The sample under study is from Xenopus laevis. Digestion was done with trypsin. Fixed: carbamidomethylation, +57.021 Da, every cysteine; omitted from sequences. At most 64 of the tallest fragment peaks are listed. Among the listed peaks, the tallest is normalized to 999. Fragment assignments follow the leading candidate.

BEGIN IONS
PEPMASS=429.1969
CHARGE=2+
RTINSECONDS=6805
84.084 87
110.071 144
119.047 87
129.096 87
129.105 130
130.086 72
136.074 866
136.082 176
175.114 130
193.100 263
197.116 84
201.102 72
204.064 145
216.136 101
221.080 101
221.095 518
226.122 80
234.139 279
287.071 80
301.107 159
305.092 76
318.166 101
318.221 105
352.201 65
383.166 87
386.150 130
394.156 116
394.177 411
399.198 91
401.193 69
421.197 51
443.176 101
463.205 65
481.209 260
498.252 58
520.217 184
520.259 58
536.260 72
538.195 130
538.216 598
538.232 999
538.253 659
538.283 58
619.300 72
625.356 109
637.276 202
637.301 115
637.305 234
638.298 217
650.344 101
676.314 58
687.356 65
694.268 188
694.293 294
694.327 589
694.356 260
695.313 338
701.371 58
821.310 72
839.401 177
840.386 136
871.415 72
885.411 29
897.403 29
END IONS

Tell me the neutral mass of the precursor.
Result 856.379 Da; calc: (m/z − 1.00728) × 2.

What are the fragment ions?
[(394.177, "y3 +CSK"), (481.209, "y4 +S"), (538.232, "y5 +G"), (637.301, "y6 +V"), (694.327, "y7 +G"), (221.095, "b2 +YG"), (129.105, "y1-H2O"), (130.086, "y1-NH3"), (216.136, "y2-H2O"), (463.205, "y4-H2O"), (520.217, "y5-H2O"), (676.314, "y7-H2O"), (193.100, "a2"), (305.092, "internal-GSC"), (84.084, "imm K-NH3"), (136.074, "imm Y")]

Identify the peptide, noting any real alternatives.
YGVGSCSK, probability 99%

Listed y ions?
y3, y4, y5, y6 and y7.

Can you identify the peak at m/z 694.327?
m/z: 694.327 | Ion: y7 | Description: the last 7 residues (GVGSCSK), charge 1+

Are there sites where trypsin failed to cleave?
No missed sites.